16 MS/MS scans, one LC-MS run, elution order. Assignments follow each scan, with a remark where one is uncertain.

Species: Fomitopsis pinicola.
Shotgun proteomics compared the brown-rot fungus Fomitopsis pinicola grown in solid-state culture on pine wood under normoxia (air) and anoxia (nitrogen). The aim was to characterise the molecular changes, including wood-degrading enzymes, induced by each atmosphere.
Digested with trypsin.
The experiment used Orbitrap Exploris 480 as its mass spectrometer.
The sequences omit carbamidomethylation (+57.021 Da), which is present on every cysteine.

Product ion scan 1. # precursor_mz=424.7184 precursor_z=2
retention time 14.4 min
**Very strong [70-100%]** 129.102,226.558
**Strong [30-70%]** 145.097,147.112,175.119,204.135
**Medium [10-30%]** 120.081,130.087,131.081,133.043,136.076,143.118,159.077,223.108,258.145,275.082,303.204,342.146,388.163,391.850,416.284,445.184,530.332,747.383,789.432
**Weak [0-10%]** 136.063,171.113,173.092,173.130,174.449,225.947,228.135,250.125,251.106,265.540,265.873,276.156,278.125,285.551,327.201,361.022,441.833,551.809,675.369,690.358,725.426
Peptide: TGCNIVGK
Match confidence: very high
PTMs: only the fixed ones; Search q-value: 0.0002; Precursor neutral mass: 847.422 Da
Matched peaks: y1 (147.112); y2 (204.135); y3 (303.204); y4 (416.284); y5 (530.332); y6 (690.358); y7 (747.383); b2 (159.077); y1-H2O (129.102); y1-NH3 (130.087); a2 (131.081); int. NIV (327.201); int. CNI (388.163); int. GCNI (445.184); C(cam) immonium (133.043)

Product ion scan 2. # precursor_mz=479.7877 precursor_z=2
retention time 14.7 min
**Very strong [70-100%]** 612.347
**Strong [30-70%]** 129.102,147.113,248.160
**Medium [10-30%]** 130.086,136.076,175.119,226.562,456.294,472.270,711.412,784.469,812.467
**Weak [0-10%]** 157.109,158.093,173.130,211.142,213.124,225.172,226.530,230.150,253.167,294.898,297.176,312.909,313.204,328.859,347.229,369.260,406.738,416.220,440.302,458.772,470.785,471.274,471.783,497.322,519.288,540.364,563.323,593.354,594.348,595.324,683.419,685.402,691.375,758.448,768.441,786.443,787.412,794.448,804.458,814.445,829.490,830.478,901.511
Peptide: RLVAGDVTK
Match confidence: very high
PTMs: none; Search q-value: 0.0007; From protein: Protein kinase domain-containing protein (FOMPIDRAFT_1170595, S8DKX1); Location: 361-369; Precursor neutral mass: 957.561 Da
Matched peaks: y1 (147.113); y2 (248.160); y3 (347.229); b3 (369.260); b4 (440.302); b5 (497.322); b6 (612.347); b7 (711.412); b8 (812.467); b8++ (406.738); y1-H2O (129.102); y1-NH3 (130.086); y2-H2O (230.150); y8-H2O (784.469); b2-NH3 (253.167); b6-NH3 (595.324); b8-H2O (794.448); a7 (683.419); parent-H2O++ (470.785); parent-NH3++ (471.274)

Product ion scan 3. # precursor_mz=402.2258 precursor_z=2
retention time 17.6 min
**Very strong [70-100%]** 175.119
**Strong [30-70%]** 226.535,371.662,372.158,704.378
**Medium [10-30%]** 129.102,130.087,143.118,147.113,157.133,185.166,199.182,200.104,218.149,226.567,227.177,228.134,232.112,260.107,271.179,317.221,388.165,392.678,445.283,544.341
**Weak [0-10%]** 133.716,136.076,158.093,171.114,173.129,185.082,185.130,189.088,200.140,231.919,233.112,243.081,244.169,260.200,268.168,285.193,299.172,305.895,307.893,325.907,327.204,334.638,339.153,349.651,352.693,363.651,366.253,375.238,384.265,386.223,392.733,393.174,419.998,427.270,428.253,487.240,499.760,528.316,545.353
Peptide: VCVQVAK
Match confidence: very high
PTMs: only the fixed ones; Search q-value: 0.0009; From protein: NAD-binding protein (FOMPIDRAFT_160885, S8DT83); Location: 339-345; Precursor neutral mass: 802.437 Da
Matched peaks: y1 (147.113); y2 (218.149); y3 (317.221); y4 (445.283); y5 (544.341); y6 (704.378); y6++ (352.693); b2 (260.107); b4 (487.240); y1-H2O (129.102); y1-NH3 (130.087); y2-H2O (200.140); y4-H2O (427.270); y4-NH3 (428.253); a2 (232.112); int. QVA (299.172); int. VQV (327.204); int. CVQ (388.165)

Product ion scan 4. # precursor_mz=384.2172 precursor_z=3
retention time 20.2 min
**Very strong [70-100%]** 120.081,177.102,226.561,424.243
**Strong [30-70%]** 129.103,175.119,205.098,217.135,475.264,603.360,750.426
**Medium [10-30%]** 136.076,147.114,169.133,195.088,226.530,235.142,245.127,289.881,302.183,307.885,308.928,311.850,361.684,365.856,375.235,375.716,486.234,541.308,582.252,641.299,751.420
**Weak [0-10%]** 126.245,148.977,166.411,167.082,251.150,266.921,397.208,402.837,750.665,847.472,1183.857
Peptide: GFVPFKGKDR
Match confidence: very high
PTMs: none; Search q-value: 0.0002; From protein: Dihydroxyacetone kinase (FOMPIDRAFT_1023465, S8FHL0); Location: 260-269; Precursor neutral mass: 1149.630 Da
Matched peaks: y1 (175.119); y4 (475.264); y5 (603.360); y5++ (302.183); y6 (750.426); y6++ (375.716); y7 (847.472); y7++ (424.243); b2 (205.098); a2 (177.102); int. PF-CO (217.135); int. PF (245.127); F immonium (120.081)

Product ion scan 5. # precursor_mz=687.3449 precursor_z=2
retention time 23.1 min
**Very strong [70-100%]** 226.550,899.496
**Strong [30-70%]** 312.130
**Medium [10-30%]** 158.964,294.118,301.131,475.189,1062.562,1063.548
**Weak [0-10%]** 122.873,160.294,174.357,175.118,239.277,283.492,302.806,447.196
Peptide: SSHYPNEIVTAR
Match confidence: high
PTMs: none; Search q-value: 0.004; From protein: glutamine--fructose-6-phosphate transaminase (isomerizing) (FOMPIDRAFT_1025697, S8F1D6); Location: 183-194; Precursor neutral mass: 1372.675 Da
Matched peaks: y1 (175.118); y8 (899.496); y9 (1062.562); b3 (312.130); b4 (475.189); b3-H2O (294.118); a4 (447.196); int. HY (301.131)

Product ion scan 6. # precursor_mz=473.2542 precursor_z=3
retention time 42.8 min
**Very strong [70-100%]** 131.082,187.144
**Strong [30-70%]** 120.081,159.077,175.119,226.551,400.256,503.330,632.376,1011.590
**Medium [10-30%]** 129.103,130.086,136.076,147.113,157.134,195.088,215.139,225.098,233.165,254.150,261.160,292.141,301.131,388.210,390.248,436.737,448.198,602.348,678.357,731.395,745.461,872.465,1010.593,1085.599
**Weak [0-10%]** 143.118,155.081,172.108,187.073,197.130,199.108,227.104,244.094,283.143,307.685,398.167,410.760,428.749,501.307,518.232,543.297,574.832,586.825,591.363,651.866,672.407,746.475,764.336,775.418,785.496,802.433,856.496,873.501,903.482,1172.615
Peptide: LFEGVPPPYDRK
Match confidence: high
PTMs: none; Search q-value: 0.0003; Precursor neutral mass: 1416.741 Da
Matched peaks: y1 (147.113); y5 (678.357); y6 (775.418); y6++ (388.210); y7 (872.465); y7++ (436.737); b2 (261.160); y1-H2O (129.103); y1-NH3 (130.086); a2 (233.165); F immonium (120.081); Y immonium (136.076)

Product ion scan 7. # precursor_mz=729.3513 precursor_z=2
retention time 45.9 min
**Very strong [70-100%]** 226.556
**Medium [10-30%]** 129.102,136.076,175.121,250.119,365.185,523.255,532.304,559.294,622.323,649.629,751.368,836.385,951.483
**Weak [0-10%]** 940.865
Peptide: NYTQSLEVASMSK
Match confidence: high
PTMs: none; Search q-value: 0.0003; From protein: MIF4G domain-containing protein (FOMPIDRAFT_1116698, S8FY88); Location: 855-867; Precursor neutral mass: 1456.688 Da
Matched peaks: y3 (365.185); y5 (523.255); y6 (622.323); y7 (751.368); y9 (951.483); b7 (836.385); y1-H2O (129.102); a2 (250.119); Y immonium (136.076)

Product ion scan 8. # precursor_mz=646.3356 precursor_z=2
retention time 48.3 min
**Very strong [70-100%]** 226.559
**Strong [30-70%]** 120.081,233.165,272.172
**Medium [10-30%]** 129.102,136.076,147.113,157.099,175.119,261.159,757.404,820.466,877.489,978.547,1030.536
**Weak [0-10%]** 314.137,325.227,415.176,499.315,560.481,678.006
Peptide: SPETGLYANLAR
Match confidence: high
PTMs: none; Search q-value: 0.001; Precursor neutral mass: 1290.657 Da
Matched peaks: y1 (175.119); y7 (820.466); y8 (877.489); y9 (978.547); b3 (314.137); b4 (415.176); a2 (157.099); Y immonium (136.076)

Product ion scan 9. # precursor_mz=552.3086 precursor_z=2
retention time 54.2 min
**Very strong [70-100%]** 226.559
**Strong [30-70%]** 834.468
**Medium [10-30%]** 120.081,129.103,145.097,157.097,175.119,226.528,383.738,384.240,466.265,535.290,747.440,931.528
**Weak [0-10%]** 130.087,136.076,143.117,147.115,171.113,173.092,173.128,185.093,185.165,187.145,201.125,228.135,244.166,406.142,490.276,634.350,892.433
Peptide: ATPSLVSFGPK
Match confidence: very high
PTMs: none; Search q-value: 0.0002; Precursor neutral mass: 1102.603 Da
Matched peaks: y1 (147.115); y2 (244.166); y5 (535.290); y6 (634.350); y7 (747.440); y8 (834.468); y9 (931.528); y9++ (466.265); b2 (173.092); y1-H2O (129.103); y1-NH3 (130.087); a2 (145.097); F immonium (120.081)

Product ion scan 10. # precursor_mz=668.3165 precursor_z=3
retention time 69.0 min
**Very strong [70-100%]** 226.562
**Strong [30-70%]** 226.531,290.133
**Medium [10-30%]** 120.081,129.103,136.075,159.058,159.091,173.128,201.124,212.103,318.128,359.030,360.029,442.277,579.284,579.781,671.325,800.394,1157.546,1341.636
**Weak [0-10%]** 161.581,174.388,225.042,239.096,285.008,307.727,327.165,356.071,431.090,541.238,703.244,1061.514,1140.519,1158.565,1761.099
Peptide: MWSLGSPSPNFSLEAHDK
Match confidence: low
Precursor neutral mass: 2001.928 Da
Matched peaks: y10 (1157.546); y10++ (579.284); y12 (1341.636); y12++ (671.325); b2 (318.128); y1-H2O (129.103); y10-NH3 (1140.519); a2 (290.133); F immonium (120.081); W immonium (159.091); y10++ M+1 (579.781)

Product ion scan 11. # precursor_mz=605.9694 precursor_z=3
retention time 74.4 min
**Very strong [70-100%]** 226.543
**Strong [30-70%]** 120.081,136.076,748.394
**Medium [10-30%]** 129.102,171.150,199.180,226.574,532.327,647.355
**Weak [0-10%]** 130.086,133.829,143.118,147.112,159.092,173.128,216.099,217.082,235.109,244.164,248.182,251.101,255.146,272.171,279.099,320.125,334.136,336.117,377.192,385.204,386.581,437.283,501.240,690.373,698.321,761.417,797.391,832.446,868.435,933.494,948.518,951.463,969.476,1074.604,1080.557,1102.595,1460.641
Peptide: YDGLVGMFTAAAASEGKK
Match confidence: high
PTMs: none; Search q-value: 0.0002; Precursor neutral mass: 1814.886 Da
Matched peaks: y1 (147.112); y7 (690.373); y8 (761.417); y9 (832.446); y10 (933.494); y11 (1080.557); b2 (279.099); b3 (336.117); y1-H2O (129.102); y1-NH3 (130.086); a2 (251.101); int. DGLV (385.204); F immonium (120.081); Y immonium (136.076)
Likely co-fragmented peptide: FLHDQGVATVTDFLPR [z=3] - y2 (272.171); b6 (698.321); y6 (748.394); b7 (797.391); b9 (969.476)

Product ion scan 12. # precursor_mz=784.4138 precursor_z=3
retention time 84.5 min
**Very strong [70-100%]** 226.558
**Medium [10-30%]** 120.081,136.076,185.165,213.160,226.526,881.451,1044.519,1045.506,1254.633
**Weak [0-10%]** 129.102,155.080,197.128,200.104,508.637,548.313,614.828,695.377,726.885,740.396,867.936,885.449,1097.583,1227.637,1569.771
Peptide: LVAGEALKDAEPLYGEFYLPR
Match confidence: high
PTMs: none; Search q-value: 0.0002; From protein: assimilatory sulfite reductase (NADPH) (FOMPIDRAFT_1049163, S8E7B9); Location: 1071-1091; Precursor neutral mass: 2350.220 Da
Matched peaks: y4 (548.313); y5 (695.377); y7 (881.451); y8 (1044.519); y10 (1254.633); y13 (1569.771); b2 (213.160); b11 (1097.583); b14-H2O++ (726.885); a2 (185.165); F immonium (120.081); Y immonium (136.076)

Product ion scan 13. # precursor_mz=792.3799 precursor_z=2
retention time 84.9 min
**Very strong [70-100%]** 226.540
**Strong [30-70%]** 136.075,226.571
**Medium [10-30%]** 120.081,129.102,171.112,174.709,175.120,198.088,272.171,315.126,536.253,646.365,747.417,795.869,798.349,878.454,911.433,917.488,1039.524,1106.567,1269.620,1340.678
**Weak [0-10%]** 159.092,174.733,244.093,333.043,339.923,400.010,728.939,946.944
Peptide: QDAYDLMTGAFVPR
Match confidence: very high
PTMs: none; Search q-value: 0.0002; Precursor neutral mass: 1582.745 Da
Matched peaks: y1 (175.120); y2 (272.171); y6 (646.365); y7 (747.417); y8 (878.454); y10 (1106.567); y11 (1269.620); y12 (1340.678); b2 (244.093); b3 (315.126); F immonium (120.081); Y immonium (136.075)

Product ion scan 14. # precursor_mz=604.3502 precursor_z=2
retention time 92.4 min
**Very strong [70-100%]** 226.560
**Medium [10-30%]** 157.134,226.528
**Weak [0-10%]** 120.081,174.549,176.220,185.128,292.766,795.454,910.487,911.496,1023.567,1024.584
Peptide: LALDSLFSTLK
Match confidence: high
PTMs: none; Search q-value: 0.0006; Precursor neutral mass: 1206.686 Da
Matched peaks: y7 (795.454); y8 (910.487); y9 (1023.567); b2 (185.128); a2 (157.134); F immonium (120.081); y8 M+1 (911.496)

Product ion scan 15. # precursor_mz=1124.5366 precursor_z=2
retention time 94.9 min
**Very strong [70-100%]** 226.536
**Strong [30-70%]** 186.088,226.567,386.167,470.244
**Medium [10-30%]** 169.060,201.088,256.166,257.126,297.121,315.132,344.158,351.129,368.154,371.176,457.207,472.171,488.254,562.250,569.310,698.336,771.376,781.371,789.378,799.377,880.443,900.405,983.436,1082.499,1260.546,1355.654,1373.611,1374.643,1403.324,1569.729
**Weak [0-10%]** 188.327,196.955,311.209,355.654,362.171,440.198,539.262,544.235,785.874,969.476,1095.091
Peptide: VGVMTVSDPGDSDLLTVAEGQAS
Match confidence: high
PTMs: none; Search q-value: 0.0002; From protein: Ribosomal protein eL8/eL30/eS12/Gadd45 domain-containing protein (FOMPIDRAFT_1162233, S8E8F3); Location: 93-115; Precursor neutral mass: 2247.059 Da
Matched peaks: y4 (362.171); y6 (562.250); b3 (256.166); b5 (488.254); b8 (789.378); b13 (1260.546); b14 (1373.611); y4-H2O (344.158); y6-H2O (544.235); b5-H2O (470.244); b6-H2O (569.310); b8-H2O (771.376); b16-H2O (1569.729); int. GQA (257.126); int. EGQ-H2O (297.121); int. EGQ (315.132); int. AEGQ (386.167); int. PGDSD (472.171)

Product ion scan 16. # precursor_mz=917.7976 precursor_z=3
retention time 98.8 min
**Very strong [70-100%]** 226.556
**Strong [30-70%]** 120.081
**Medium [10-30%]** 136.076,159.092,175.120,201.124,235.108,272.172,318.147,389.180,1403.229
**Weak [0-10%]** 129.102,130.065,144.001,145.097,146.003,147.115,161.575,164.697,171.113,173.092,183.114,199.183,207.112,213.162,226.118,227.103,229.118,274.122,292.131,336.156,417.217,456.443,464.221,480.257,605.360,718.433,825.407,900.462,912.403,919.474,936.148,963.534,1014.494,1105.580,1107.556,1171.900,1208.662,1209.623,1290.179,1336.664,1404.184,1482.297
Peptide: LDFSDIQAVIDVVTQCNDLPVHPR
Match confidence: high
PTMs: only the fixed ones; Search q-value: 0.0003; From protein: 2-isopropylmalate synthase (FOMPIDRAFT_1025911, S8F006); Location: 307-330; Precursor neutral mass: 2750.371 Da
Matched peaks: y1 (175.120); y2 (272.172); y5 (605.360); y6 (718.433); y9 (1107.556); y11 (1336.664); y14++ (825.407); b2 (229.118); a2 (201.124); F immonium (120.081)